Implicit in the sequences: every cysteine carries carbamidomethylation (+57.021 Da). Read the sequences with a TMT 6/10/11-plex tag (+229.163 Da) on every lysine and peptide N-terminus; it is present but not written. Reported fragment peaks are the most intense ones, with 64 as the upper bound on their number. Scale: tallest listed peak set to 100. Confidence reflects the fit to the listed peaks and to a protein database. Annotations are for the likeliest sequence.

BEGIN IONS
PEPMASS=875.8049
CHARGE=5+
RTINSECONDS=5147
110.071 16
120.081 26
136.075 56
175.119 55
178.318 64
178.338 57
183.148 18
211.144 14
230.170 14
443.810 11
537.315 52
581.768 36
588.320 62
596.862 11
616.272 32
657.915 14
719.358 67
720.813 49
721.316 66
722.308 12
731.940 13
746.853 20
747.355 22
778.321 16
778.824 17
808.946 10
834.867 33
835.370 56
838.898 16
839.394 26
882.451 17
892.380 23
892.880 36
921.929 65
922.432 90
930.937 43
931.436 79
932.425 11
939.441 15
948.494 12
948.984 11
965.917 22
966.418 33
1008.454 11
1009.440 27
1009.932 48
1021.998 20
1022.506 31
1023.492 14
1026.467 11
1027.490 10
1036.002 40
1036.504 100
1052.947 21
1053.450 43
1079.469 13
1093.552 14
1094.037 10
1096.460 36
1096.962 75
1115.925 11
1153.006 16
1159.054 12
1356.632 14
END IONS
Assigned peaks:
* 110.071 = imm H
* 120.081 = imm F
* 136.075 = imm Y
* 175.119 = y1+
* 183.148 = int PL-CO
* 211.144 = int PL
* 230.170 = cleaved tag
* 581.768 = y8++
* 588.320 = b4+
* 616.272 = y4+
* 719.358 = b5+
* 720.813 = y10++
* 721.316 = y10++ isotope
* 746.853 = b12++
* 747.355 = b12++ isotope
* 778.321 = y11++
* 778.824 = y11++ isotope
* 834.867 = y12++
* 835.370 = y12++ isotope
* 838.898 = b14++
* 839.394 = b14++ isotope
* 892.380 = y13++
* 892.880 = y13++ isotope
* 921.929 = b16-H2O++
* 922.432 = b16-H2O++ isotope
* 930.937 = b16++
* 931.436 = b16++ isotope
* 939.441 = b7+
* 965.917 = y14++
* 966.418 = y14++ isotope
* 1008.454 = b8-H2O+
* 1009.440 = y15++
* 1026.467 = b8+
* 1036.002 = b18++
* 1052.947 = y16++
* 1053.450 = y16++ isotope
* 1096.460 = y17++
* 1096.962 = y17++ isotope
* 1153.006 = y18++
Sequence: SAAEMYGSVTEHPSPSPLLSSSFDLDYDFQRDYYDR
ID confidence: almost certain
Modified residues: only the fixed ones
Calculated monoisotopic mass: 4373.9902 Da
Precursor mass error: -0.5 ppm
Protein's organism: Homo sapiens
Precursor neutral mass: 4373.988 Da

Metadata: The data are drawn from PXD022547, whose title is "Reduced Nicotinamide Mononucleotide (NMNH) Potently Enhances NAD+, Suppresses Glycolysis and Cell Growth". Taxonomy: Homo sapiens. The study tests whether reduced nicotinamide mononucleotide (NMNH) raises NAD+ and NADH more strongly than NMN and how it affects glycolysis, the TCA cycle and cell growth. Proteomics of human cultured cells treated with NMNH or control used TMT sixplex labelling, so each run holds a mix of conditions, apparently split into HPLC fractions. The sample: material: cultured cells. For digestion, trypsin was used. Fragmentation was carried out by HCD, with Orbitrap Fusion Lumos as the instrument.